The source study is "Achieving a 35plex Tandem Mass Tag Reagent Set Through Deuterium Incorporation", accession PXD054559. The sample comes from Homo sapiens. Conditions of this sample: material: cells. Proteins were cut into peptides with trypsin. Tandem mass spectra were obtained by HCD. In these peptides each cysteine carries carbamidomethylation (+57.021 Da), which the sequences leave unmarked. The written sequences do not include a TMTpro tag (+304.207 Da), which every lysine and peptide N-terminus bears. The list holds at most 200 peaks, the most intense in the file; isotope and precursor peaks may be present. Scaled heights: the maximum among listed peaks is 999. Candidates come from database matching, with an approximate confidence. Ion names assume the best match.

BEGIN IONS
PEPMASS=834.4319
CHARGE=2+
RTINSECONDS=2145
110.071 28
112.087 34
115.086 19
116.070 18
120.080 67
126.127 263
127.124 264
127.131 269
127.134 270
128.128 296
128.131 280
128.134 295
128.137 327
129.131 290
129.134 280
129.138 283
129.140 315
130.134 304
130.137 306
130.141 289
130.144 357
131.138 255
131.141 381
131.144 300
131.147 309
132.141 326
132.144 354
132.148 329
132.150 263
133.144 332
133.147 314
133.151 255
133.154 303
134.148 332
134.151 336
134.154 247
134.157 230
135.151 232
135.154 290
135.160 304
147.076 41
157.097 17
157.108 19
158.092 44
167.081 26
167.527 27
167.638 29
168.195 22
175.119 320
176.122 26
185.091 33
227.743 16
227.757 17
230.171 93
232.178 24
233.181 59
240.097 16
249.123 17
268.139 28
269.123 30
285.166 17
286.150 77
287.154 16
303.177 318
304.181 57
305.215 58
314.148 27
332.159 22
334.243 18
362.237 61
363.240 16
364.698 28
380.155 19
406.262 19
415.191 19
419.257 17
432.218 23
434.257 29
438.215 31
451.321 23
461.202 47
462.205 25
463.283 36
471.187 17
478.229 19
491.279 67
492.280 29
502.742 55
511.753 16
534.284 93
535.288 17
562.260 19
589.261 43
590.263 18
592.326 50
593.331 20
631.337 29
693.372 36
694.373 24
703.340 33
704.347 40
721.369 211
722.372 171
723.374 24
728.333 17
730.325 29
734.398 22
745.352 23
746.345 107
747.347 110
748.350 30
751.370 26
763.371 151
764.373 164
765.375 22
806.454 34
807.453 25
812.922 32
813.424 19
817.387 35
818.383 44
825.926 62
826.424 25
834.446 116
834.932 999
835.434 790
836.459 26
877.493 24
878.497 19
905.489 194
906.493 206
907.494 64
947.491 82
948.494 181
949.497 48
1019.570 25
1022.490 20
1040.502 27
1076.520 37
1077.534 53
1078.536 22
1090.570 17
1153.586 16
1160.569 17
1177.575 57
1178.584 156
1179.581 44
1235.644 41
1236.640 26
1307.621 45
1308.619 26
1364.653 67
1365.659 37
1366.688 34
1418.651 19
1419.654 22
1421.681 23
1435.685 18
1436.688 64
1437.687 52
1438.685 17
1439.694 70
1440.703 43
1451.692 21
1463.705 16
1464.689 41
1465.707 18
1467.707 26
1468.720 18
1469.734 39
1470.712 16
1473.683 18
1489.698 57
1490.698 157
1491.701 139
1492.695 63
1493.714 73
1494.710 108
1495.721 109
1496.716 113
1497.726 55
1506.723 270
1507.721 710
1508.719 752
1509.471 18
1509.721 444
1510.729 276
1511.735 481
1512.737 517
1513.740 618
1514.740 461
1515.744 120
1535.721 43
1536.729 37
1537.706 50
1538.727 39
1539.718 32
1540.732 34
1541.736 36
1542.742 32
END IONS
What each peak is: y1 = 175.119; y2 = 303.177; y3 = 432.218; y6 = 763.371; y8 = 947.491; y10 = 1177.575; b1 = 362.237; b2 = 491.279; b3 = 592.326; b4 = 721.369; b6 = 905.489; y1-H2O = 157.108; y1-NH3 = 158.092; y2-H2O = 285.166; y2-NH3 = 286.150; y3-NH3 = 415.191; y4-NH3 = 562.260; y6-NH3 = 746.345; y7-NH3 = 817.387; a1 = 334.243; a2 = 463.283; a4 = 693.372; a6 = 877.493; p-NH3^2+ = 825.926; int PSF-H2O = 314.148; int PSF = 332.159; int PSFE = 461.202; int PSFEQ = 589.261; imm R-NH3 = 112.087; imm F = 120.080; intact tag = 305.215; reporter = 126.127; reporter = 127.124; reporter = 127.131; reporter = 127.134; reporter = 128.128; reporter = 128.131; reporter = 128.134; reporter = 128.137; reporter = 129.131; reporter = 129.134; reporter = 129.138; reporter = 129.140; reporter = 130.134; reporter = 130.137; reporter = 130.141; reporter = 130.144; reporter = 131.138; reporter = 131.141; reporter = 131.144; reporter = 131.147; reporter = 132.141; reporter = 132.144; reporter = 132.148; reporter = 132.150; reporter = 133.144; reporter = 133.147; reporter = 133.151; reporter = 133.154; reporter = 134.148; reporter = 134.151; reporter = 134.154; reporter = 134.157; reporter = 135.151; reporter = 135.154; reporter = 135.160; y1 isotope = 176.122; y2-NH3 isotope = 287.154; y2 isotope = 304.181; b1 isotope = 363.240; int PSFE isotope = 462.205; b2 isotope = 492.280; int PSFEQ isotope = 590.263; b3 isotope = 593.331; a4 isotope = 694.373; b4 isotope = 722.372; b4 2nd isotope = 723.374; p-NH3^2+ isotope = 826.424; a6 isotope = 878.497; b6 isotope = 906.493; b6 2nd isotope = 907.494
Top candidate: GETELAPSFEQR
Confidence: confident, 99%
Chemical formula: C66[13C]7H115N17[15N]2O25
Theoretical neutral mass: 1666.8487 Da
Share of listed intensity explained: 55%
Bond coverage: 8 of 11
Observed mass: 1666.849 Da